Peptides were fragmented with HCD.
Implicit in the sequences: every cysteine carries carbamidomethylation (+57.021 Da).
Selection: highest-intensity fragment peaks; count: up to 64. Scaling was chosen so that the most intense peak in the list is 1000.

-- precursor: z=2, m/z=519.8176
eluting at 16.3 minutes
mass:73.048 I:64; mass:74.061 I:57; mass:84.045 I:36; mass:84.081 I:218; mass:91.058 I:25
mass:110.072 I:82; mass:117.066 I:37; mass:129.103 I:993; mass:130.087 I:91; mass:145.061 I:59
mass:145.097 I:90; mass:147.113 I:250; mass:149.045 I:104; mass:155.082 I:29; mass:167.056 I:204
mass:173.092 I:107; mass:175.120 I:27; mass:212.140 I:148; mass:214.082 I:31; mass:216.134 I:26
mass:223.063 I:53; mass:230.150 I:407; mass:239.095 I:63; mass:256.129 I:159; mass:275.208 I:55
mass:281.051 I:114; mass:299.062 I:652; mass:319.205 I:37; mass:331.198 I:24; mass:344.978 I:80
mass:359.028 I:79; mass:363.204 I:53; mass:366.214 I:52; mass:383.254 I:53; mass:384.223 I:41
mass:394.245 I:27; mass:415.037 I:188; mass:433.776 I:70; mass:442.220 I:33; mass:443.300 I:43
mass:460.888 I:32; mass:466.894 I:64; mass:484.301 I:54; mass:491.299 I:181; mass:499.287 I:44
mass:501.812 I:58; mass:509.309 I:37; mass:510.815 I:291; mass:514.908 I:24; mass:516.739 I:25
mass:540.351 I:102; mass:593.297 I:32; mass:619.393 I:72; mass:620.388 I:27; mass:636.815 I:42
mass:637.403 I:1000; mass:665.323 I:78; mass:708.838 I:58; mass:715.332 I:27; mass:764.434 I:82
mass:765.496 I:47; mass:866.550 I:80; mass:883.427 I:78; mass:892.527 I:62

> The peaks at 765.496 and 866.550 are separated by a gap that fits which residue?
gap=101.054; residue=threonine (T); residue mass=101.048

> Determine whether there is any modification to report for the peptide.
No modification to report.

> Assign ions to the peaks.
{"147.11": "y1+", "275.21": "y2+", "443.30": "y4+", "540.35": "y5+", "637.40": "y6+", "319.21": "y6++", "765.50": "y7+", "383.25": "y7++", "866.55": "y8+", "433.78": "y8++", "484.30": "y9++", "173.09": "b2+", "499.29": "b5+", "764.43": "b8+", "892.53": "b9+", "129.10": "y1-H2O+", "130.09": "y1-NH3+", "155.08": "b2-H2O+", "256.13": "b3-H2O+", "384.22": "b4-H2O+", "145.10": "a2+", "510.82": "precursor-H2O++", "331.20": "internal TTK", "363.20": "internal PPPA", "394.25": "internal PPAK", "491.30": "internal PPPAK", "74.06": "immonium T", "84.08": "immonium K-NH3"}

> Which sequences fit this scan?
ATTKPPPAKK
Confidence: 90%

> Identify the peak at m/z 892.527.
Ion: b9+. m/z: 892.527. Corresponds to the first 9 residues (ATTKPPPAK), charge 1+.

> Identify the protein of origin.
Nucleolar and coiled-body phosphoprotein 1 (NOLC1, Q14978), residues 348 to 357.

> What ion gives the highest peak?
m/z 637.403: y6+, the last 6 residues (PPPAKK), charge 1+.